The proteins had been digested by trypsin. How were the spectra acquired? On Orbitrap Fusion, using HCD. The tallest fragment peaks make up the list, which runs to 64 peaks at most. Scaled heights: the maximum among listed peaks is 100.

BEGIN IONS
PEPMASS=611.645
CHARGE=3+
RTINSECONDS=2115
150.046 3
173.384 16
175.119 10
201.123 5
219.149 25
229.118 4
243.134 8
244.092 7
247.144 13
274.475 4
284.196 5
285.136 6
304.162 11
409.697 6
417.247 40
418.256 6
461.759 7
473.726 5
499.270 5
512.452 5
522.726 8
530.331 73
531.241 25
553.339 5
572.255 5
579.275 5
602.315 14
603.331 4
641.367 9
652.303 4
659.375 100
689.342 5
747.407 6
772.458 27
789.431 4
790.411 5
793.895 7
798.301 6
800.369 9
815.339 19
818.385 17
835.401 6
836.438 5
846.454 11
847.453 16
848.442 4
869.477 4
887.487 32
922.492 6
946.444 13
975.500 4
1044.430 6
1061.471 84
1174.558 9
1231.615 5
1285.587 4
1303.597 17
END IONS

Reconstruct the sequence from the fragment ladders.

The neutral mass calculated from the precursor m/z 611.645 and charge 3+ is 1831.913 Da.

Starting from water plus a proton (19.018), the y series reads from the C-terminus:
y1 175.119: +156.101 = R
y2 304.162: +129.043 = E
y3 417.247: +113.085 = L/I
y4 530.331: +113.084 = L/I
y5 659.375: +129.044 = E
y6 772.458: +113.083 = L/I
y7 887.487: +115.029 = D
y? 1231.615: +344.128 = a gap that this step does not resolve
Between the last y ion and the whole peptide (MH+): 601.31 = a gap that this step does not resolve

We read the b series from the N-terminus, starting from a proton (1.007):
b2 247.144: +246.137 = a gap (could be F + V, in either order)
b? 602.315: +355.171 = a gap that this step does not resolve
b? 689.342: +87.027 = S
b? 818.385: +129.043 = E
b? 946.444: +128.059 = Q
b? 1061.471: +115.027 = D
b? 1174.558: +113.087 = L/I
b? 1303.597: +129.039 = E

Combined: (246.137 Da)(355.171 Da)SEQDLELLER. These steps give only the mass of each gap. Mass does not tell L from I, so L stands for either.

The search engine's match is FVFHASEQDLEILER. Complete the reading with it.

246.137 = FV (calculated 246.137)
355.171 = FHA (calculated 355.164)
The peptide's calculated mass is 1831.910 Da.

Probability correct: 0.99
Annotation: 175.119 = y(1), 201.123 = internal DL-CO, 219.149 = a(2), 229.118 = internal DL, 243.134 = internal LE, 244.092 = internal QD, 247.144 = b(2), 285.136 = internal FH, 304.162 = y(2), 409.697 = b(7)++, 417.247 = y(3), 473.726 = b(8)++, 499.270 = y(8)-H2O++, 522.726 = b(9)-NH3++, 530.331 = y(4), 531.241 = b(9)++, 602.315 = b(5), 641.367 = y(5)-H2O, 652.303 = b(11)++, 659.375 = y(5), 689.342 = b(6), 772.458 = y(6), 793.895 = y(13)++, 800.369 = b(7)-H2O, 818.385 = b(7), 869.477 = y(7)-H2O, 887.487 = y(7), 946.444 = b(8), 1061.471 = b(9), 1174.558 = b(10), 1231.615 = y(10), 1285.587 = b(11)-H2O, 1303.597 = b(11)